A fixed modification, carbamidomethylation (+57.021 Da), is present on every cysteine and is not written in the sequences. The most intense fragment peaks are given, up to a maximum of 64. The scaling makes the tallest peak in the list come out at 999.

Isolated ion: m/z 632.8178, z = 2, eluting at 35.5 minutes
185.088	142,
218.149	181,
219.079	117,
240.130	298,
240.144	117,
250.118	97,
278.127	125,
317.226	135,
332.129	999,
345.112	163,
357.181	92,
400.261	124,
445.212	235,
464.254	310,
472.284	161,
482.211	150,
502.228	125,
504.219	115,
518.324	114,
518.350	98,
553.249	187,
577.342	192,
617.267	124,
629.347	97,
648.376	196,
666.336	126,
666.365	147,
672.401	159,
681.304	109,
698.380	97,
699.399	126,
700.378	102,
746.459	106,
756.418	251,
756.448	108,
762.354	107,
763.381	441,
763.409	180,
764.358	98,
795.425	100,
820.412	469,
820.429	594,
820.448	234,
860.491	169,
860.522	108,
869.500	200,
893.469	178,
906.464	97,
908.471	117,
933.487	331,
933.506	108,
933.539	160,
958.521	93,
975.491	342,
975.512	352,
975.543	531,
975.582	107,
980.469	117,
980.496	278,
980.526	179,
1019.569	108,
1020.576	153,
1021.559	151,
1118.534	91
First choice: [Acetyl]-AAM[Oxidation]LGDAIM[Oxidation]VAK (confident)
Modifications: acetylation on the N-terminus, oxidation on M3 and oxidation on M9; Formula: C53H93N13O18S2; Theoretical neutral mass: 1263.6203 Da; Precursor error: +0.6 ppm; Intensity explained: 28%; Bonds covered: 8 of 11; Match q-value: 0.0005; Observed mass: 1263.621 Da
Interpreted peaks:
185.088	142 n/a,
218.149	181 y2,
219.079	117 n/a,
240.130	298 n/a,
240.144	117 n/a,
250.118	97 n/a,
278.127	125 n/a,
317.226	135 n/a,
332.129	999 b3,
345.112	163 n/a,
357.181	92 internal LGDA,
400.261	124 n/a,
445.212	235 b4,
464.254	310 y4,
472.284	161 n/a,
482.211	150 n/a,
502.228	125 b5,
504.219	115 n/a,
518.324	114 n/a,
518.350	98 n/a,
553.249	187 n/a,
577.342	192 y5,
617.267	124 b6,
629.347	97 n/a,
648.376	196 y6,
666.336	126 n/a,
666.365	147 n/a,
672.401	159 n/a,
681.304	109 n/a,
698.380	97 n/a,
699.399	126 n/a,
700.378	102 n/a,
746.459	106 n/a,
756.418	251 n/a,
756.448	108 n/a,
762.354	107 n/a,
763.381	441 n/a,
763.409	180 y7,
764.358	98 n/a,
795.425	100 n/a,
820.412	469 n/a,
820.429	594 y8,
820.448	234 n/a,
860.491	169 n/a,
860.522	108 n/a,
869.500	200 n/a,
893.469	178 n/a,
906.464	97 n/a,
908.471	117 n/a,
933.487	331 n/a,
933.506	108 y9,
933.539	160 n/a,
958.521	93 n/a,
975.491	342 n/a,
975.512	352 n/a,
975.543	531 n/a,
975.582	107 n/a,
980.469	117 n/a,
980.496	278 n/a,
980.526	179 n/a,
1019.569	108 n/a,
1020.576	153 n/a,
1021.559	151 n/a,
1118.534	91 b11

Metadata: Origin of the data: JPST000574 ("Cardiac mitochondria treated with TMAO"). Origin (species): Mus musculus. Sample conditions: run type: fraction series; material: cardiac mitochondria; extract: SDS-PAGE in-gel tryptic digest. Proteins were digested with trypsin. Spectra were acquired on TripleTOF 5600.